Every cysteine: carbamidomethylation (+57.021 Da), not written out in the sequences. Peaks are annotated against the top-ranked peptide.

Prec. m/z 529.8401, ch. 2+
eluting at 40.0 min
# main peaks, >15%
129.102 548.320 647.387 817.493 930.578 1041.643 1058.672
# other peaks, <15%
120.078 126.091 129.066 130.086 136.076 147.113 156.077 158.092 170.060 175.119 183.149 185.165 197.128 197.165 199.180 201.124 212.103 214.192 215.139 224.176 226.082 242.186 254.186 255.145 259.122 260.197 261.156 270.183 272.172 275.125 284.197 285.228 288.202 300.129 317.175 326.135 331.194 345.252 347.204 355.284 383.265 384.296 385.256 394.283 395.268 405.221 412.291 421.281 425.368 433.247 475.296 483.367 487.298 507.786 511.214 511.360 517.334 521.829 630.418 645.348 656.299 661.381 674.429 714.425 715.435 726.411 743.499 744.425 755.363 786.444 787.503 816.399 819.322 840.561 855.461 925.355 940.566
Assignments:
y1 +R 175.119
y2 +P 272.172
y3 +L 385.256
y4 +Y 548.320
y5 +V 647.387
y6 +K(+42.01) 817.493
y7 +I 930.578
b2 +KI 242.186
b3 +K(+42.01) 412.291
b4 +V 511.360
b5 +Y 674.429
b6 +L 787.503
y1-NH3 158.092
y2-NH3 255.145
b2-H2O 224.176
b3-H2O 394.283
b3-NH3 395.268
a2 214.192
a3 384.296
a4 483.367
p 1058.672
internal K(+42.01)V 270.183
internal IK(+42.01) 284.197
internal IK(+42.01)V 383.265
internal K(+42.01)VY 433.247
immonium K(ac)-NH3 126.091
immonium Y 136.076
Interpretation: KIK(+42.01)VYLPR
How sure: 0.90
Modifications: acetylation on K3
Elemental formula: C51H87N13O11
Explained intensity: 69%
Bonds covered: 7 of 7
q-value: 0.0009
Protein: Ovalbumin (SERPINB14, P01012)
Position in protein: 278-285
Organism: Gallus gallus
Measured neutral mass: 1057.666 Da

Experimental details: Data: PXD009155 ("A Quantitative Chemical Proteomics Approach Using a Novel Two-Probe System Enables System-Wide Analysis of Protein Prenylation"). Species in the dataset: Homo sapiens and Mus musculus. Proteins were proteolysed with trypsin. Measured on Q Exactive.